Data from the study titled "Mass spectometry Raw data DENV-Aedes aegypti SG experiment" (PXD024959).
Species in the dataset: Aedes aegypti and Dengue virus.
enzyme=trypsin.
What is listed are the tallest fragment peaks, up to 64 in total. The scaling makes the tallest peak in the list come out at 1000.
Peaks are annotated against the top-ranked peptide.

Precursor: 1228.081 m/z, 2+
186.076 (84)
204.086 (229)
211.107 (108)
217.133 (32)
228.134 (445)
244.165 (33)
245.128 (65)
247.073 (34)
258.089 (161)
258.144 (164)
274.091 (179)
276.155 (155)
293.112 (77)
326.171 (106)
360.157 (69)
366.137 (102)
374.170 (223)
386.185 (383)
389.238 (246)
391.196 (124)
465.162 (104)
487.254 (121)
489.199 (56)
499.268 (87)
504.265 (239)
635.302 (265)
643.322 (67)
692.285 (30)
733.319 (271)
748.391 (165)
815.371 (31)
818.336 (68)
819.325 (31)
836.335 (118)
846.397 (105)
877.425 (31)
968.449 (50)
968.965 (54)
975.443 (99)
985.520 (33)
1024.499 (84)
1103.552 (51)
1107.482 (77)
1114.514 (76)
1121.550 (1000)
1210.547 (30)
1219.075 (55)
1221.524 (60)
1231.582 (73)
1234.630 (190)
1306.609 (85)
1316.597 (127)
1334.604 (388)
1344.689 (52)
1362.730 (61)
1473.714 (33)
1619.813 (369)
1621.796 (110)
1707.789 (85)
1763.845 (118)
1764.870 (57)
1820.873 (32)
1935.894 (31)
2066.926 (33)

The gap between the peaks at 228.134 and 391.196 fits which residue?
Taking the difference yields 163.062, in agreement with tyrosine (Y), residue mass 163.063.

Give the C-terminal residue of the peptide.
Lysine, i.e. K.

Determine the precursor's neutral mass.
Evaluating 2 × (m/z − 1.00728) gives 2454.147 Da.

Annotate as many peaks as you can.
y2 = 276.155, y3 = 389.238, y4 = 504.265, y5 = 635.302, y6 = 748.391, y7 = 877.425, y8 = 1024.499, y9 = 1121.550, y10 = 1234.630, y11 = 1362.730, y13 = 1619.813, y15 = 1763.845, y17 = 1935.894, y17++ = 968.449, y19++ = 1114.514, b2 = 228.134, b3 = 391.196, b6 = 692.285, b8 = 836.335, b11 = 1221.524, b12 = 1334.604, b15 = 1707.789, b16 = 1820.873, b18 = 2066.926, y2-H2O = 258.144, y9-H2O = 1103.552, b2-NH3 = 211.107, b3-NH3 = 374.170, b8-H2O = 818.336, b8-NH3 = 819.325, b12-H2O = 1316.597, a12 = 1306.609, parent-H2O++ = 1219.075, int(PF-CO) = 217.133, int(PF) = 245.128, int(MD) = 247.073, int(PC(+57.02)) = 258.089, int(YE) = 293.112, int(IMD) = 360.157, int(PC(+57.02)K) = 386.185, int(YEGD) = 465.162, int(IPFE) = 487.254, int(EIMD) = 489.199, int(PC(+57.02)KI) = 499.268, int(PFEIMD) = 733.319

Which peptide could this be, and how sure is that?
VQYEGDGSPC(+57.02)KIPFEIMDLEK
Posterior probability: 99%
Competing matches: n/a